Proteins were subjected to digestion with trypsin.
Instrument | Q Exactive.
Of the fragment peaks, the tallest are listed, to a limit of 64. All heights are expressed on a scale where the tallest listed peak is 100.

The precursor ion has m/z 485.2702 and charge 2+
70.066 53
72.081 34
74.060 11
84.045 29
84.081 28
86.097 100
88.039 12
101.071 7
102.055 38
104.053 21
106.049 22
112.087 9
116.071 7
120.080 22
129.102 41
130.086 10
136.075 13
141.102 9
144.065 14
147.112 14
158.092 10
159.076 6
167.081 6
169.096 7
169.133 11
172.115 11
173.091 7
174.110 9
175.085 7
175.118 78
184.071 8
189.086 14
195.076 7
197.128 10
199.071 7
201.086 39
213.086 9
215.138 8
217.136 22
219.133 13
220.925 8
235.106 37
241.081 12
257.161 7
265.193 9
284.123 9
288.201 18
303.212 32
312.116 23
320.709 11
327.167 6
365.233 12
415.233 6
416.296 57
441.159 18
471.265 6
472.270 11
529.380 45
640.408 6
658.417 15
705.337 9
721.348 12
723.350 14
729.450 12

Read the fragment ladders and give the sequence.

Given a precursor m/z of 485.2702 and a charge of 2+, the neutral mass equals 968.526 Da.

y series | from C-terminus | start H2O + H+ (19.018):
y1 175.118: +156.100 = R
y2 303.212: +128.094 = K
y3 416.296: +113.084 = L/I
y4 529.380: +113.084 = L/I
y5 658.417: +129.037 = E
Difference between MH+ and the last y ion: 311.12 = an unassigned stretch

Here is the b series, read from the N-terminus and starting from a proton (1.007):
b2 241.081: +240.074 = maybe C + H; order not shown
b3 312.116: +71.035 = A
b4 441.159: +129.043 = E

Result: [240.074 Da]AELLKR, incomplete where a mass is shown. Each L may be isoleucine.

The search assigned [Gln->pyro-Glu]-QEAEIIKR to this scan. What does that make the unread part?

[Gln->pyro-Glu]-QE accounts for the 240.074 gap (calc. 240.075).
Calculated mass 968.529 Da; observed 968.526 Da.

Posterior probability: 99%
Fragment assignments: {"L/I immonium": 86.097, "y1": 175.118, "y3": 416.296, "y4": 529.380, "internal EA": 201.086, "E immonium": 102.055, "y2": 303.212, "a1": 84.045, "K-NH3 immonium": 84.081, "b3": 312.116, "b4": 441.159, "y5": 658.417, "y6^2+": 365.233, "b2": 241.081, "y5-H2O^2+": 320.709, "y1-NH3": 158.092, "y4^2+": 265.193, "a2": 213.086, "a3": 284.123, "R-NH3 immonium": 112.087, "internal EA-CO": 173.091, "Q immonium": 101.071, "y5-H2O": 640.408}